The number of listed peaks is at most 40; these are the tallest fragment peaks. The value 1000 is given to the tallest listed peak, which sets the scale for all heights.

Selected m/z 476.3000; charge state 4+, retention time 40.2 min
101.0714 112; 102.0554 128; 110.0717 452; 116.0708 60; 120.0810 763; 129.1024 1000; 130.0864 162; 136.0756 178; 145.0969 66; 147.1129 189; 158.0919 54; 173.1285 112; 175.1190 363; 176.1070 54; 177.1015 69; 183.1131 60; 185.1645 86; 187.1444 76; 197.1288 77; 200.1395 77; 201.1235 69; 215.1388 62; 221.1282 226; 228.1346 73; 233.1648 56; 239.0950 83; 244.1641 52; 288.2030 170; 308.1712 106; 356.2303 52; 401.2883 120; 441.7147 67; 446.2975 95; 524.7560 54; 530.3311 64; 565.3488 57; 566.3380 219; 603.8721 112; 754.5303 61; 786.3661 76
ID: KLNINISLDHKRPLIK
Reliability: 0.90
Lower-ranked matches: nothing close
Chemical formula: C86H152N26O22
Explained intensity: 38%
Cleavages seen: 6 of 15
From protein: Protein mono-ADP-ribosyltransferase PARP14 (PARP14, Q460N5)
Precursor neutral mass: 1901.171 Da
Order not shown by the fragments: K1-N3, I4-I6, S7-D9, K11-P13
Assigned peaks: {"110.0717": "immonium H", "129.1024": "y1-H2O", "130.0864": "y1-NH3", "147.1129": "y1", "187.1444": "y3²⁺", "356.2303": "b3", "446.2975": "y7²⁺", "565.3488": "b5-H2O", "603.8721": "y10²⁺", "754.5303": "y6"}

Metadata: The sample comes from Homo sapiens. Experimental condition: material: peripheral blood mononuclear cells; treatment: inflammatory stimulation; extract: nuclear proteins; method: Q Exactive LC-MS/MS. Proteins were proteolysed with trypsin. The method of fragmentation was HCD.